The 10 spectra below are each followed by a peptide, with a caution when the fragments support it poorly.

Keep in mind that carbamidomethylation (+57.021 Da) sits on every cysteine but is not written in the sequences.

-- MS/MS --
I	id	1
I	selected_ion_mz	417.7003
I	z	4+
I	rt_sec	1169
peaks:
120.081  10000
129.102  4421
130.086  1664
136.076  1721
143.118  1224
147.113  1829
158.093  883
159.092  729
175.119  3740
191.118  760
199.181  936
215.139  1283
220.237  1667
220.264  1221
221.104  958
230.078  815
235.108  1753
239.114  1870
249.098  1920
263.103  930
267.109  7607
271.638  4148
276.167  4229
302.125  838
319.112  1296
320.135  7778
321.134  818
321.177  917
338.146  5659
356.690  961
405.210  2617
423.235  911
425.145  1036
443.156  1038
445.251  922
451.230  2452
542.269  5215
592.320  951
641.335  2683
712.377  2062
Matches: {"HEALENDFAVHETR": "confident, 99%"}
What each peak is: 120.081 Imm-F, 158.093 y1-NH3, 175.119 y1, 230.078 int(ND), 235.108 int(DF-CO), 239.114 a2, 249.098 b2-H2O, 263.103 int(DF), 267.109 b2, 271.638 y4^2, 276.167 y2, 320.135 b3-H2O, 338.146 b3, 356.690 y6^2, 405.210 y3, 423.235 a4, 451.230 b4, 542.269 y4, 641.335 y5, 712.377 y6

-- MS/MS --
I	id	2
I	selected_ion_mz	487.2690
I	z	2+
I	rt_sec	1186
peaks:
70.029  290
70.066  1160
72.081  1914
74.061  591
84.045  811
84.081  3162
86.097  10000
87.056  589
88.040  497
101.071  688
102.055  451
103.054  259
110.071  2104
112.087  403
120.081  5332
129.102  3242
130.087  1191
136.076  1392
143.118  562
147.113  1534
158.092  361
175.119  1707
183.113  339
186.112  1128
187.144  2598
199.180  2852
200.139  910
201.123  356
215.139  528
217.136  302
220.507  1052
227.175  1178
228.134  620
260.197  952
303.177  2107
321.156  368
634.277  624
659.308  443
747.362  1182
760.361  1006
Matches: {"LILSEDQR": "confident, 98%"}
What each peak is: 84.045 Imm-E-H2O, 86.097 Imm-L/I, 88.040 Imm-D, 101.071 Imm-Q, 102.055 Imm-E, 112.087 Imm-R-NH3, 158.092 y1-NH3, 175.119 y1, 199.180 a2, 227.175 b2, 303.177 y2, 634.277 y5, 747.362 y6

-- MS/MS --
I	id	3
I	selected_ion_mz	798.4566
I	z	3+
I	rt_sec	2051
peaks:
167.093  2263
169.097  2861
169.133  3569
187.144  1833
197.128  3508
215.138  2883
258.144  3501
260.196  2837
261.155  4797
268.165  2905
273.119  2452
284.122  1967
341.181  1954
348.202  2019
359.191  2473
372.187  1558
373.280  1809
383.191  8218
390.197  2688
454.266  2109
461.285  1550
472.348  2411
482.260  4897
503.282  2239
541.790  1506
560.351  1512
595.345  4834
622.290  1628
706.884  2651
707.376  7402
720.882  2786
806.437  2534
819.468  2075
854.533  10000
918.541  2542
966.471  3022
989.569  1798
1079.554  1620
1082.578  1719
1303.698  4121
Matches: {"SGLTPLHLVAQEGHVPVADVLIK": "confident, 99%"}
What each peak is: 187.144 y3^2, 258.144 b3, 260.196 y2, 268.165 int(PVA), 341.181 b4-H2O, 348.202 int(PLH), 359.191 b4, 373.280 y3, 383.191 int(PVAD), 461.285 int(PLHL), 472.348 y4, 482.260 int(PVADV), 560.351 int(PLHLV), 595.345 int(PVADVL), 720.882 b14^2, 819.468 b8, 854.533 y8, 918.541 b9, 989.569 b10, 1303.698 b13

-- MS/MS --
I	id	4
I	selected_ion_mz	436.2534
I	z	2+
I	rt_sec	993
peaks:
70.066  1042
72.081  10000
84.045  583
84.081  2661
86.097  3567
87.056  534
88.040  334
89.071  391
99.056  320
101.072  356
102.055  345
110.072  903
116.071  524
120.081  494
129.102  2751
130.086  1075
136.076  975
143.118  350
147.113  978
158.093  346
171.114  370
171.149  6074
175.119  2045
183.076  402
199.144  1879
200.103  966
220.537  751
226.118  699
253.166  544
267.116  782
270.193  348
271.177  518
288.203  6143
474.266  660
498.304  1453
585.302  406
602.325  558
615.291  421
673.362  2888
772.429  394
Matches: {"VGLQADIR": "confident, 98%"}
What each peak is: 72.081 Imm-V, 84.045 Imm-Q-NH3, 86.097 Imm-L/I, 88.040 Imm-D, 101.072 Imm-Q, 129.102 a2, 143.118 int(GL-CO), 158.093 y1-NH3, 171.114 int(GL), 175.119 y1, 200.103 int(QA), 270.193 y2-H2O, 271.177 y2-NH3, 288.203 y2, 474.266 y4, 585.302 y5-NH3, 602.325 y5, 772.429 y7

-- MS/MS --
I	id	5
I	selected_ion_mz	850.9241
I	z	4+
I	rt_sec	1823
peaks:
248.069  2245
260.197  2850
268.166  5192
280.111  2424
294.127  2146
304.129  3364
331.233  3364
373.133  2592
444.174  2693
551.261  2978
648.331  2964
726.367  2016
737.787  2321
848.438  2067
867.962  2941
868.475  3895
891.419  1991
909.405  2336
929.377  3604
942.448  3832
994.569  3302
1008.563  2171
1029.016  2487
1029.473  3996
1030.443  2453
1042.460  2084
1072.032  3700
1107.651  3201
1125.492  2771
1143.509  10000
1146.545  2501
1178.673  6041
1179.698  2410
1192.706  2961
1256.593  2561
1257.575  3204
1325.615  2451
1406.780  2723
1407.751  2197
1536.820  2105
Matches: {"LTAM(+15.99)ATHSESNLSCFAQEDIAICRPHLAIK": "possible, 60%"}
What each peak is: 260.197 y2, 268.166 b3-H2O, 331.233 y3, 373.133 int(QED), 444.174 int(AQED), 867.962 y15^2, 994.569 y8, 1107.651 y9, 1178.673 y10, 1406.780 y12

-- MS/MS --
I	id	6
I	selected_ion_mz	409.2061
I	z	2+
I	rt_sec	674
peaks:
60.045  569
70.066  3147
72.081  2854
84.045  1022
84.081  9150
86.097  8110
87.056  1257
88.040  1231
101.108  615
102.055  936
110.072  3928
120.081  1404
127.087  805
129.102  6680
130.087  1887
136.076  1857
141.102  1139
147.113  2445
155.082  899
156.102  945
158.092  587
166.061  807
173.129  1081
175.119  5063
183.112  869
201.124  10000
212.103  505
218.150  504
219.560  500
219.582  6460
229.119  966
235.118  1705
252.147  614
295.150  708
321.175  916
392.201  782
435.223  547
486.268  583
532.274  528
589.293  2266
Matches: {"DLGPNSSK": "confident, 99%"}
What each peak is: 60.045 Imm-S, 70.066 Imm-P, 84.081 Imm-K-NH3, 86.097 Imm-L/I, 87.056 Imm-N, 88.040 a1, 101.108 Imm-K, 129.102 y1-H2O, 130.087 y1-NH3, 147.113 y1, 201.124 a2, 229.119 b2, 295.150 y6^2, 321.175 y3, 435.223 y4, 532.274 y5, 589.293 y6

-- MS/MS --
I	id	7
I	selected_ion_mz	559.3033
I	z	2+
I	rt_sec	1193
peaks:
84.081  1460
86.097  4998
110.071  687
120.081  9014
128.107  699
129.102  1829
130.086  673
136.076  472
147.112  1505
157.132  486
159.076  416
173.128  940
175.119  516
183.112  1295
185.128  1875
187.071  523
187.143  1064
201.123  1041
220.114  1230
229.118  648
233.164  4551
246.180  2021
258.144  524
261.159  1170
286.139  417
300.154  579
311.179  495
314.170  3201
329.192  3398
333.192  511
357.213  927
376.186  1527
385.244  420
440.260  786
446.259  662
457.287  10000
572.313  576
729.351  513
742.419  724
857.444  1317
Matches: {"FLDAVDPGRK": "confident, 99%"}
What each peak is: 84.081 Imm-K-NH3, 86.097 Imm-L/I, 120.081 Imm-F, 129.102 y1-H2O, 130.086 y1-NH3, 147.112 y1, 159.076 int(DA-CO), 187.071 int(DA), 201.123 int(LD-CO), 229.118 int(LD), 233.164 a2, 261.159 b2, 286.139 int(DAV), 300.154 int(LDA), 311.179 int(PGR), 376.186 b3, 440.260 y4-NH3, 457.287 y4, 572.313 y5, 742.419 y7, 857.444 y8

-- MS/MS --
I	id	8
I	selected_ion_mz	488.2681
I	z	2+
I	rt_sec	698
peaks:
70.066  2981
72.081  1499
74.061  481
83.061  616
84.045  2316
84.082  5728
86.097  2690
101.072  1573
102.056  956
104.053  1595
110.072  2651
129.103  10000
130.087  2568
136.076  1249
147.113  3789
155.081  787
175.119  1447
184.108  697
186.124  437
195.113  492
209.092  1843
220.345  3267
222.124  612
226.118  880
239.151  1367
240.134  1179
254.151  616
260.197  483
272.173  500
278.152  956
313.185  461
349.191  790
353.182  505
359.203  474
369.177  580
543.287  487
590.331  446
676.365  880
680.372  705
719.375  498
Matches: {"QKEIQAMK": "confident, 99%"}
What each peak is: 84.045 Imm-E-H2O, 84.082 Imm-K-NH3, 86.097 Imm-L/I, 101.072 a1, 102.056 Imm-E, 104.053 Imm-M, 129.103 y1-H2O, 130.087 y1-NH3, 147.113 y1, 239.151 b2-H2O, 240.134 b2-NH3, 278.152 y2, 313.185 int(IQA), 349.191 y3, 369.177 b3-NH3, 590.331 y5, 680.372 b6-H2O, 719.375 y6

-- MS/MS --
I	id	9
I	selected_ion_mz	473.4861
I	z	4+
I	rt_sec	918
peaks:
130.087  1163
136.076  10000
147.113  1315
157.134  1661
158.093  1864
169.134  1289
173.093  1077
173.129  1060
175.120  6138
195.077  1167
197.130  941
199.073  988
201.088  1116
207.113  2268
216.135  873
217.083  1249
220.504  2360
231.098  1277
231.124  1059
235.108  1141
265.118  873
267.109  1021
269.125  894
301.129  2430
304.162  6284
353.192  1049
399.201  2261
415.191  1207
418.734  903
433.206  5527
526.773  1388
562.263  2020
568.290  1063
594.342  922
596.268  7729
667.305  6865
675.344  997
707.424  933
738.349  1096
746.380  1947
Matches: {"KKHEAIETDTAAYEER": "confident, 99%"}
What each peak is: 136.076 Imm-Y, 158.093 y1-NH3, 173.093 int(TA), 175.120 y1, 199.073 int(TD-H2O), 201.088 int(EA), 207.113 int(AY-CO), 217.083 int(TD), 231.098 int(ET), 235.108 int(AY), 267.109 int(HE), 304.162 y2, 415.191 y3-H2O, 418.734 b7^2, 433.206 y3, 526.773 b9^2, 568.290 b10-H2O^2, 594.342 b5, 596.268 y4, 667.305 y5, 707.424 b6, 738.349 y6

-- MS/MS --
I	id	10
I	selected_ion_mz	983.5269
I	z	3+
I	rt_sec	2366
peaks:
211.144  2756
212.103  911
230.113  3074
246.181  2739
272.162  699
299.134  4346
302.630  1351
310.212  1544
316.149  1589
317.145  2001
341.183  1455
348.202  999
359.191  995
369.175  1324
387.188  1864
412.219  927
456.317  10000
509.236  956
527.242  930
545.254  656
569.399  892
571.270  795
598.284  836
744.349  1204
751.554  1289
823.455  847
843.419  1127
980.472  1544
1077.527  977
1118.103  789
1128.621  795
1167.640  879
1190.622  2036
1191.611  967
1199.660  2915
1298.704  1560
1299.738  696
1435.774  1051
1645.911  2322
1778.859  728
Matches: {"TGASIDAVTESGLTPLHVASFMGHLPIVK": "probable, 90%"}
What each peak is: 211.144 int(PL), 212.103 b3-H2O, 230.113 b3, 246.181 y2, 272.162 int(ASI), 299.134 b4-H2O, 310.212 int(PIV), 316.149 int(SID), 317.145 b4, 348.202 int(PLH), 359.191 int(SGLT), 387.188 int(ASID), 412.219 b5-H2O, 456.317 y4, 527.242 b6-H2O, 545.254 b6, 569.399 y5, 598.284 b7-H2O, 823.455 y15^2, 1128.621 y10, 1199.660 y11, 1298.704 y12, 1435.774 y13, 1645.911 y15

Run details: Enzyme used for proteolysis: trypsin. Data were collected with HCD fragmentation on Q Exactive HF.